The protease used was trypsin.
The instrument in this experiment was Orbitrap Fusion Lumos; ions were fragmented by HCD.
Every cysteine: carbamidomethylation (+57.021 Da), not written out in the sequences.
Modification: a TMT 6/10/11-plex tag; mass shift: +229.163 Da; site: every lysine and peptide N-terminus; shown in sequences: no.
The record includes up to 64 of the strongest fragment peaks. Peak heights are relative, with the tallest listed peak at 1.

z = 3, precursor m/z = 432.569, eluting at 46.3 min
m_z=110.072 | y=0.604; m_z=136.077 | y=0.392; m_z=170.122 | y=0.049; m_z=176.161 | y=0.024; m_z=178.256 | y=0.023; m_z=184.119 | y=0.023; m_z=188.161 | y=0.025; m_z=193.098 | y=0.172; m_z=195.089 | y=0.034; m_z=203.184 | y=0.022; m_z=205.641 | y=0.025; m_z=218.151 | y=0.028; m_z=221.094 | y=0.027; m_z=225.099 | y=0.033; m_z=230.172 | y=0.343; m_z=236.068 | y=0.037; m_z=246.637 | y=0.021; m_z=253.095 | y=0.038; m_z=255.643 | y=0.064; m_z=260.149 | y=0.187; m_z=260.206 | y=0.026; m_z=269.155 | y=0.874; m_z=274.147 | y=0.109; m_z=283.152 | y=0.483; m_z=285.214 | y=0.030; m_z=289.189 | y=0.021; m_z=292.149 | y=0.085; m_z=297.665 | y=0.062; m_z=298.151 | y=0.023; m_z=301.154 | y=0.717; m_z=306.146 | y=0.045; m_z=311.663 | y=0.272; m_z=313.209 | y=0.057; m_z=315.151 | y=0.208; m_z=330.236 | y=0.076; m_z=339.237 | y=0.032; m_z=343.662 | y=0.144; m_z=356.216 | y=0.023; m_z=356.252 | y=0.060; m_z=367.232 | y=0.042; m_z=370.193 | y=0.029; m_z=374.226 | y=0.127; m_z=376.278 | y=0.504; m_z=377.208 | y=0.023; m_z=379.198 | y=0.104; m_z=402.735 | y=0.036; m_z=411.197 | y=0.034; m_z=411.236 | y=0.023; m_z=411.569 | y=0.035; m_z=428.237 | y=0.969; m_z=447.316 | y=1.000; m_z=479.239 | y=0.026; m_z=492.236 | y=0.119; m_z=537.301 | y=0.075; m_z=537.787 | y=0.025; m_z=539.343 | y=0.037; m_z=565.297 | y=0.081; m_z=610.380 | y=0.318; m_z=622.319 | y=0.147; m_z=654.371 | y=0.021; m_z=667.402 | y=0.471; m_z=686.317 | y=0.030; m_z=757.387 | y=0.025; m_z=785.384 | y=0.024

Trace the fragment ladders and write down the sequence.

The precursor m/z of 432.569 at charge 3+ translates to a neutral mass of 1294.685 Da.

y series read C-terminus first; origin at water plus a proton (19.018):
y1 376.278: +357.260 = K(+229.16)
y2 447.316: +71.038 = A
y3 610.380: +163.064 = Y
y4 667.402: +57.022 = G
Final y -> MH+: 628.29 = unidentified residues

b ladder from the N-terminus, baseline proton = 1.007:
b1 377.208: +376.201 = M(+15.99) with the terminal +229.16
b2 492.236: +115.028 = D
b4 686.317: +194.081 = possibly G + H (order not shown)
What is left from the last b ion to MH+ less water: 591.36 = unidentified residues

The complement of y 667.402 lies 137.06 from b 492.236: H

Match: M(+15.99)DHGYAK, calculated mass 1294.675 Da.

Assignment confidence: 0.99
Fragment ions:
immonium H 110.07
immonium Y 136.08
cleaved tag 230.17
b3-18(2+) 306.15
b3(2+) 315.15
b4(2+) 343.66
y1 376.28
b1 377.21
y5(2+) 402.74
prec-64(3+) 411.24
b2-64 428.24
y2 447.32
b2 492.24
b3-64 565.30
y3 610.38
b4-64 622.32
y4 667.40
b4 686.32
b5-64 785.38